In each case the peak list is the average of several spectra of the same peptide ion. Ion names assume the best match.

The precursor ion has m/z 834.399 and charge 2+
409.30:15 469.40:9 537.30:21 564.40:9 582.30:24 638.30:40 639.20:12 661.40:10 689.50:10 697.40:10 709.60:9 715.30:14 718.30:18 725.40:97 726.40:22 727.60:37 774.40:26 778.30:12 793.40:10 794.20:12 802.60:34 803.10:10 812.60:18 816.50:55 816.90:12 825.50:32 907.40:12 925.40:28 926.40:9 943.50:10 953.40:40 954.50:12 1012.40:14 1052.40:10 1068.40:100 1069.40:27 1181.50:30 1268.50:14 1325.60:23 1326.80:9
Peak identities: 409.30 is y3 +M[+15.9949]SR, 537.30 is y4 +Q, 638.30 is y5 +T, 725.40 is y6 +S, 953.40 is y8 +DL, 1068.40 is y9 +D, 1181.50 is y10 +I, 1268.50 is y11 +S, 1325.60 is y12 +G, 727.60 is y14^2 +GA, 778.30 is y15^2 +T, 715.30 is b8, 943.50 is b10 +DL, 582.30 is b7-18, 697.40 is b8-18, 925.40 is b10-18, 1012.40 is b11-18, 825.50 is prec-18^2, 639.20 is y5 iso1, 726.40 is y6 iso1, 926.40 is b10-18 iso1, 954.50 is y8 iso1, 1069.40 is y9 iso1
Proposed peptide: LTGAGSIDDLSTQM[+15.9949]SR [near certain]
PTMs: oxidation on M14 | Molecular formula: C66H114N20O28S | Share of listed intensity explained: 70% | Bonds covered: 11 of 15 | From protein: Uncharacterized protein C24B10.16c (SPCC24B10.16c, Q9P7J0) | Residues: 62-77 | Protein's organism: Schizosaccharomyces pombe

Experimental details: The material is from Schizosaccharomyces pombe. The peptide ions were fragmented by CID. Low-resolution MS/MS; allow 0.5 m/z on fragment masses.